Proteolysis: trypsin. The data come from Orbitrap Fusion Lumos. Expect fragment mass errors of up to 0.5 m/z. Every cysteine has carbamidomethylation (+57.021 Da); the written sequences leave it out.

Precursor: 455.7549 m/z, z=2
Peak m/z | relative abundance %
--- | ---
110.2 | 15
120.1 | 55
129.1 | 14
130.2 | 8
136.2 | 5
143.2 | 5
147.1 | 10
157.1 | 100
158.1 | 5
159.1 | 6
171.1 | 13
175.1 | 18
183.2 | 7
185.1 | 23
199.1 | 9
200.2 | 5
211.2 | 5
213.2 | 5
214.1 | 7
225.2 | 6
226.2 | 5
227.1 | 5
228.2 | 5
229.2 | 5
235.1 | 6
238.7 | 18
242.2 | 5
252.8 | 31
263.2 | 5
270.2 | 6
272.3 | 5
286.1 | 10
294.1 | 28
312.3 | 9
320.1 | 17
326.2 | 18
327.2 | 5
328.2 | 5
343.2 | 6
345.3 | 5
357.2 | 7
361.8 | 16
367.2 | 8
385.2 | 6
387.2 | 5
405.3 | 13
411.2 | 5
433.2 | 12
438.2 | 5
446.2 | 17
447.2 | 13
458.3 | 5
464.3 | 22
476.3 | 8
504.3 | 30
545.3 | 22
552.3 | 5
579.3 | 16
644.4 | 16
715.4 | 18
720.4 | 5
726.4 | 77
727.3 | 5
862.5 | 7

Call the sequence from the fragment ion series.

The precursor has m/z 455.7549 and charge 2+, which gives a neutral mass of 909.495 Da.

We read the y series from the C-terminus, starting from water plus a proton (19.018):
y1 147.1: +128.1 = K/Q
y2 294.1: +147.0 = F
y4 464.3: +170.2 = a gap that fits A + V, or G + L/I (order open)
y5 579.3: +115.0 = D
y6 726.4: +147.1 = F
Subtracting the last y ion from MH+: 184.1 = a gap that fits A + L/I, or P + S (order open)

We read the b series from the N-terminus, starting from a proton (1.007):
b2 185.1: +184.1 = a gap that fits A + L/I, or P + S (order open)
b? 504.3: +319.2 = a gap that fits R + Y (order open)
What remains between the final b ion and the whole peptide (MH+, less water)? 388.2 = a gap (residues unknown)

Between the cleavages of b 504.3 and y 464.3, by the precursor mass: 57.1 = G
Between the cleavages of b 504.3 and y 294.1, by the precursor mass: 113.1 = L/I

Combined: {184.1}FDGLF(K/Q). These steps give only the mass of each gap. Each L may be isoleucine.

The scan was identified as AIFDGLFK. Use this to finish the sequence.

184.1 Da is AI, whose residues add up to 184.121.
Total: 909.496 Da calculated, 909.495 Da from the precursor.

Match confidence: 99%
Annotation: 120.1 imm F | 129.1 y1-H2O+ | 147.1 y1+ | 157.1 a2+ | 185.1 b2+ | 294.1 y2+ | 464.3 y4+ | 504.3 b5+ | 579.3 y5+ | 726.4 y6+ | 727.3 y6+ isotope